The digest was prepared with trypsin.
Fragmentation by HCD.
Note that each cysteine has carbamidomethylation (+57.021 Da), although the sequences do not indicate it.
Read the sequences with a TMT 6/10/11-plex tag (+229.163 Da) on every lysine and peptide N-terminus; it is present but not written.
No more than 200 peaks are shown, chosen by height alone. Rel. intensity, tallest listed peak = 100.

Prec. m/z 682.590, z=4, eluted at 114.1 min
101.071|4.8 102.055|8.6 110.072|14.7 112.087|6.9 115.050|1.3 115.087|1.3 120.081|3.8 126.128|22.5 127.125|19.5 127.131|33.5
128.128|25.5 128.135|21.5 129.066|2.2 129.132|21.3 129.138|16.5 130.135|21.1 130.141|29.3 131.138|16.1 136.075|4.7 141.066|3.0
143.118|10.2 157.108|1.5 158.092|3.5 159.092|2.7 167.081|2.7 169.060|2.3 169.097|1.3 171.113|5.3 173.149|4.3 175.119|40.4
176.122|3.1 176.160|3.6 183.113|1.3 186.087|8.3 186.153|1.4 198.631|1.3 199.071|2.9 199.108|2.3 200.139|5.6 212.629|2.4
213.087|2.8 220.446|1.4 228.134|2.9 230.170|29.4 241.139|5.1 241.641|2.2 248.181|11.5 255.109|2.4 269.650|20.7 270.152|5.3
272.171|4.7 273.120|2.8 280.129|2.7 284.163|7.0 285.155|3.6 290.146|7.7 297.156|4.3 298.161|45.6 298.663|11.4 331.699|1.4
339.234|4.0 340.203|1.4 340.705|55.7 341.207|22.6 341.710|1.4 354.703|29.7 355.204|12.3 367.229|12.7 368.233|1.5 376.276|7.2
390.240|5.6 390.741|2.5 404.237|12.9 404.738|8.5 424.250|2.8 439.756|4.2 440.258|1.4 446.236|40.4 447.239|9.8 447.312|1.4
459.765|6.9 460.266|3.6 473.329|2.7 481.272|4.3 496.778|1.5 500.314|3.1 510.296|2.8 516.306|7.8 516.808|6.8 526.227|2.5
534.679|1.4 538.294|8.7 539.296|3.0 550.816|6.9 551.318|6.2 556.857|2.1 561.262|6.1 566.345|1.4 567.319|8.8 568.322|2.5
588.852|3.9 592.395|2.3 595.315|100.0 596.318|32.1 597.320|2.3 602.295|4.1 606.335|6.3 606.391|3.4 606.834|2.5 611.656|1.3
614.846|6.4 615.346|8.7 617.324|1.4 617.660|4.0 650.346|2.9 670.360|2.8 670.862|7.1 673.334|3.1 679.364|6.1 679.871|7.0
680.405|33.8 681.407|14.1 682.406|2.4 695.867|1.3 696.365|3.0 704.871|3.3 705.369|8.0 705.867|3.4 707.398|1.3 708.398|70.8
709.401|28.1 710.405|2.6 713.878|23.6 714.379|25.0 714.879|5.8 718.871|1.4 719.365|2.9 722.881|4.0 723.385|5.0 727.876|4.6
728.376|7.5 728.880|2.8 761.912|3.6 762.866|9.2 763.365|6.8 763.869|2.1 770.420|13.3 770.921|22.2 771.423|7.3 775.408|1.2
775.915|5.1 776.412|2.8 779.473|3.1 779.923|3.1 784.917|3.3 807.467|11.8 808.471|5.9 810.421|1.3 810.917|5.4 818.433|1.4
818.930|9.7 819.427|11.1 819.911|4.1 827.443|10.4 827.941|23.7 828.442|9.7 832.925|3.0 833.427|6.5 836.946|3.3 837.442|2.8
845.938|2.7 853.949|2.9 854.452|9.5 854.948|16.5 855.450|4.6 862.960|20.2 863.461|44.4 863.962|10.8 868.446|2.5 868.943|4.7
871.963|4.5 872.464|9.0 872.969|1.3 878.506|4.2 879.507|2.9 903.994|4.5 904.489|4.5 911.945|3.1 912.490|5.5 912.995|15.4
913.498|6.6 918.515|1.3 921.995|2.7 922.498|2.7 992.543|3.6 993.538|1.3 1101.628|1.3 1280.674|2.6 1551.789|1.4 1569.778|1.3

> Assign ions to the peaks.
y1 (175.12), y2 (290.15), y4 (446.24), y5 (561.26), y6 (918.52), y6²⁺ (459.77), y7²⁺ (516.31), b1 (367.23), b2 (424.25), b2²⁺ (212.63), b3 (481.27), b3²⁺ (241.14), b4 (538.29), b4²⁺ (269.65), b5 (595.32), b5²⁺ (298.16), b6 (708.40), b6²⁺ (354.70), b7 (807.47), b7²⁺ (404.24), b8 (878.51), b8²⁺ (439.76), b9 (992.54), b9²⁺ (496.78), y1-H2O (157.11), y1-NH3 (158.09), y2-NH3 (273.12), y8-H3PO4²⁺ (550.82), y9-H3PO4²⁺ (614.85), y10-H3PO4²⁺ (679.36), y11-H3PO4²⁺ (762.87), y14-H3PO4²⁺ (911.95), a1 (339.23), a4 (510.30), a5 (567.32), a6 (680.41), a7 (779.47), int. GG (115.05), int. GI-CO (143.12), int. GI (171.11), int. AN (186.09), int. NL-CO (200.14), int. NL (228.13), int. VAN (285.16), Imm-Q (101.07), Imm-E (102.06), Imm-H (110.07), Imm-R-NH3 (112.09), whole tag (230.17), tag reporter (126.13), tag reporter (127.13), tag reporter (127.13), tag reporter (128.13), tag reporter (128.14), tag reporter (129.13), tag reporter (129.14), tag reporter (130.14), tag reporter (130.14), tag reporter (131.14), y1 isotope (176.12), b3²⁺ isotope (241.64), b4²⁺ isotope (270.15), b5²⁺ isotope (298.66), b6²⁺ isotope (355.20), b1 isotope (368.23), b7²⁺ isotope (404.74), b8²⁺ isotope (440.26), y4 isotope (447.24), y6²⁺ isotope (460.27), y7²⁺ isotope (516.81), b4 isotope (539.30), y8-H3PO4²⁺ isotope (551.32), a5 isotope (568.32), b5 isotope (596.32), b5 2nd isotope (597.32), y9-H3PO4²⁺ isotope (615.35), y10-H3PO4²⁺ isotope (679.87), a6 isotope (681.41), a6 2nd isotope (682.41), b6 isotope (709.40), b6 2nd isotope (710.41), y11-H3PO4²⁺ isotope (763.37), y11-H3PO4²⁺ 2nd isotope (763.87), b7 isotope (808.47), b8 isotope (879.51)

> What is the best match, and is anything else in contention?
HGGGGIVANLS[Phospho]EQS[Phospho]LKDGVDR
Conf.: very high
Lower-ranked matches: none in contention

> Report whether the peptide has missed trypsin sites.
Missed after K16; count 1.

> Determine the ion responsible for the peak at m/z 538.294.
The ion b4 accounts for m/z 538.294: the first 4 residues (HGGG), charge 1+.

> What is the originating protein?
Protein phosphatase 1 regulatory subunit 7 (Ppp1r7, Q3UM45), residues 35 to 55.

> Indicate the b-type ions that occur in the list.
b1, b2, b3, b4, b5, b6, b7, b8 and b9.